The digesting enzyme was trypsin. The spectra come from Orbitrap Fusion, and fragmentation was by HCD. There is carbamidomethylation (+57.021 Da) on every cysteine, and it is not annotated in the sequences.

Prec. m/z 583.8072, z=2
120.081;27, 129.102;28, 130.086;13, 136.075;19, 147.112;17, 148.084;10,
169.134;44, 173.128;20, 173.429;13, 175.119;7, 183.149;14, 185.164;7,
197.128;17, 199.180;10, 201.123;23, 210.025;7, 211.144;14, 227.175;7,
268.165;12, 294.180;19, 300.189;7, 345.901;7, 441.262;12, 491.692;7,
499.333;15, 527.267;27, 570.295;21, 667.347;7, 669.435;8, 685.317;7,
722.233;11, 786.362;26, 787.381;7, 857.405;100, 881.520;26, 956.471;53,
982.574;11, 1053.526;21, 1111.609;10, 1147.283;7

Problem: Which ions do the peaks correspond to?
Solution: F immonium 120.08, y1-H2O+ 129.10, y1-NH3+ 130.09, y1+ 147.11, internal PV-CO 169.13, a2+ 183.15, internal PV 197.13, b2+ 211.14, internal PVA 268.17, y2+ 294.18, y9++ 527.27, y4+ 570.30, y5+ 685.32, y6+ 786.36, y7+ 857.41, y8+ 956.47, y9+ 1053.53

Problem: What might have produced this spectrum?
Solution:
* LPVATDFEFK (99%)

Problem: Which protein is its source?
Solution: Constitutive coactivator of peroxisome proliferator-activated receptor gamma (FAM120B, Q96EK7), residues 532 to 541.